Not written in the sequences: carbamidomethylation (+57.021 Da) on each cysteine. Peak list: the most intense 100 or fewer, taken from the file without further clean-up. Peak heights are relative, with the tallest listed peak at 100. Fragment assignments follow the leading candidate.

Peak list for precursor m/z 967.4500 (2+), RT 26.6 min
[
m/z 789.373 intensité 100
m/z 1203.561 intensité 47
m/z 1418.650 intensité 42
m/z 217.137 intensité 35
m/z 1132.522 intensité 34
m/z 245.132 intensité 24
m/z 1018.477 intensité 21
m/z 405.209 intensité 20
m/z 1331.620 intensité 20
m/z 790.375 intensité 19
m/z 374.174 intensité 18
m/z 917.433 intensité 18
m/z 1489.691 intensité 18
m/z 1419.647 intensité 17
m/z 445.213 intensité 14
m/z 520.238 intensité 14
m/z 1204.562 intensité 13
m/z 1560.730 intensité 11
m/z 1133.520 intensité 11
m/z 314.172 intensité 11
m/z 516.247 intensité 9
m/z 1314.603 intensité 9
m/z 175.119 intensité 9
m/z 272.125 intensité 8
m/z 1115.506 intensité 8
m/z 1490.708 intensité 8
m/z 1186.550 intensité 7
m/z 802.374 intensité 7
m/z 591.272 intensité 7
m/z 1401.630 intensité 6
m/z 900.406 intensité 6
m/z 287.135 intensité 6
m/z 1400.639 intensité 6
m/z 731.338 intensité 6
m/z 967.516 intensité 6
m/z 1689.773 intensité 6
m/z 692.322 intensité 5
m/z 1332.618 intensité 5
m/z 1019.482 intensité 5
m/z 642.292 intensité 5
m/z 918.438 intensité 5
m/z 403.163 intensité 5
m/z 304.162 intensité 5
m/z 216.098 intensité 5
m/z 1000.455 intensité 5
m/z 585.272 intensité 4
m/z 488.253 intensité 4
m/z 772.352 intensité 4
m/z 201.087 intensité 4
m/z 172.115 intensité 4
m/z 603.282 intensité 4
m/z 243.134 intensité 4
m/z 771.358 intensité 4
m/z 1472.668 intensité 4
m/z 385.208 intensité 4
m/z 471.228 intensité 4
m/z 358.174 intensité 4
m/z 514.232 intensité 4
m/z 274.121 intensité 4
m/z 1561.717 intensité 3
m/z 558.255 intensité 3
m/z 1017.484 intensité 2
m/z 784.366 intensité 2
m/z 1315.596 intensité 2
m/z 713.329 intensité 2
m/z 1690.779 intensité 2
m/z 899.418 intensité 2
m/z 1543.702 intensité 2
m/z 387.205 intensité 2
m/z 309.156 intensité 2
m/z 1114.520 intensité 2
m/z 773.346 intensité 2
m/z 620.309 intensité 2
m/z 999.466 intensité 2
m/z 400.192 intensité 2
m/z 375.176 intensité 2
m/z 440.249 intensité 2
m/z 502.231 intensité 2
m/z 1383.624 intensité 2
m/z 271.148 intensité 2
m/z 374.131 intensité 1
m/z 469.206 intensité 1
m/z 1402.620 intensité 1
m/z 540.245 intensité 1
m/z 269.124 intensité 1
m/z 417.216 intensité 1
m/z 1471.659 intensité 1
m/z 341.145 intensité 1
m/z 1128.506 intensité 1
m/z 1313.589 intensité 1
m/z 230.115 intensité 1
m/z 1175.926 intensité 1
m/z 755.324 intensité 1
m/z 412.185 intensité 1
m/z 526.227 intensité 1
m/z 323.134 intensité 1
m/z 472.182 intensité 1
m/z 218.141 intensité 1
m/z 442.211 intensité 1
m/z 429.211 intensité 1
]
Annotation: 175.119 y1+ +R, 304.162 y2+ +E, 405.209 y3+ +T, 520.238 y4+ +D, 591.272 y5+ +A, 692.322 y6+ +T, 789.373 y7+ +P, 917.433 y8+ +Q, 1018.477 y9+ +T, 1132.522 y10+ +N, 1203.561 y11+ +A, 1331.620 y12+ +Q, 1418.650 y13+ +S, 1489.691 y14+ +A, 1560.730 y15+ +A, 1689.773 y16+ +E, 245.132 b2+ +ML, 374.174 b3+ +E, 445.213 b4+ +A, 516.247 b5+ +A, 603.282 b6+ +S, 731.338 b7+ +Q, 802.374 b8+ +A, 287.135 y2-NH3+, 502.231 y4-H2O+, 771.358 y7-H2O+, 772.352 y7-NH3+, 899.418 y8-H2O+, 900.406 y8-NH3+, 1114.520 y10-H2O+, 1115.506 y10-NH3+, 558.255 y10-NH3++, 1314.603 y12-NH3+, 1400.639 y13-H2O+, 1401.630 y13-NH3+, 1472.668 y14-NH3+, 1543.702 y15-NH3+, 585.272 b6-H2O+, 713.329 b7-H2O+, 784.366 b8-H2O+, 999.466 b10-H2O+, 1128.506 b11-NH3+, 217.137 a2+, 417.216 a4+, 488.253 a5+, 201.087 internal EA, 216.098 internal SQ, 230.115 internal TQ, 243.134 internal LE, 272.125 internal EAA, 314.172 internal LEA, 358.174 internal AASQ, 385.208 internal LEAA, 218.141 a2+ iso1, 375.176 b3+ iso1, 790.375 y7+ iso1, 918.438 y8+ iso1, 1019.482 y9+ iso1, 1133.520 y10+ iso1, 1204.562 y11+ iso1, 1315.596 y12-NH3+ iso1, 1332.618 y12+ iso1, 1419.647 y13+ iso1, 1690.779 y16+ iso1
Peptide call: MLEAASQANTQPTADTER (confident, 99%)
Error: +0.4 ppm
Intensity explained: 89%
Source protein: Aldehyde dehydrogenase (MXAN_0626, Q1DEM9)
Location: 1-18

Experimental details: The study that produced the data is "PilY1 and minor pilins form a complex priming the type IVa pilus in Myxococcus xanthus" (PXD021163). The sample under study is from Myxococcus xanthus DK 1622. Experimental condition: strain: DK1622 derivative. Digested with trypsin. Spectrometer: Q Exactive.